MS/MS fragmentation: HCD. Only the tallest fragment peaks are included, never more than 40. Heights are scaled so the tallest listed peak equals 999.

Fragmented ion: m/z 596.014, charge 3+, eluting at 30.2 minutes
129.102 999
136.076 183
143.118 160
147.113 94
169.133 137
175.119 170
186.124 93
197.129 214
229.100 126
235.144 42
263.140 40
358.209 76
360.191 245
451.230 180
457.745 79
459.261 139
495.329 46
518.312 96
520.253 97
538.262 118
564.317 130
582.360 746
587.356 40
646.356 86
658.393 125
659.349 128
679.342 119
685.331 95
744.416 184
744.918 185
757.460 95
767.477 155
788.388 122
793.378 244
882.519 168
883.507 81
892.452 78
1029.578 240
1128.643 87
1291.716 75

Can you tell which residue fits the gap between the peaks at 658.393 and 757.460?
Between the peaks lies a gap of 99.067, matching valine (V), for which the residue mass is 99.068.

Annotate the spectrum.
[(147.113, "y1"), (582.360, "y5"), (767.477, "y7"), (1029.578, "y9"), (1128.643, "y10"), (1291.716, "y11"), (646.356, "y11++"), (744.416, "y13++"), (495.329, "b5"), (658.393, "b6"), (757.460, "b7"), (129.102, "y1-H2O"), (143.118, "a2"), (360.191, "int. PVY"), (459.261, "int. PVYV"), (136.076, "imm(Y)"), (744.918, "y13++ isotope")]

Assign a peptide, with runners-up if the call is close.
GIKPVYVFDGKPPQLK - 0.99